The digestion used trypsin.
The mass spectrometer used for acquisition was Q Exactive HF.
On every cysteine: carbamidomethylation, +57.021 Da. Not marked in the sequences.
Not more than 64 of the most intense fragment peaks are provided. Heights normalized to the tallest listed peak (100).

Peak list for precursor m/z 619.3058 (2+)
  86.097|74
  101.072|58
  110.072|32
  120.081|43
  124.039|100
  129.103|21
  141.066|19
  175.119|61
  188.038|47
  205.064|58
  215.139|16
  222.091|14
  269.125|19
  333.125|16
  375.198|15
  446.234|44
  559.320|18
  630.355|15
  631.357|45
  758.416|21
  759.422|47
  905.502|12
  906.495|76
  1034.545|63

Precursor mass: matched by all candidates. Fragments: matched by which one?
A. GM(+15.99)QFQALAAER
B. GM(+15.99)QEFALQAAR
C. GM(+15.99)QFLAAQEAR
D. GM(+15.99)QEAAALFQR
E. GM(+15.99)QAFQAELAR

Select A (GM(+15.99)QFQALAAER). Ion matches (b and y): 8 for A, 3 for B, 5 for C, 3 for D and 4 for E.

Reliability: 0.99
Ion assignments: 86.097 (immonium L/I); 175.119 (y1); 205.064 (b2); 101.072 (immonium Q); 446.234 (y4); 120.081 (immonium F); 758.416 (y7); 141.066 (b2-64); 269.125 (b3-64); 559.320 (y5); 333.125 (b3); 630.355 (y6); 375.198 (y3)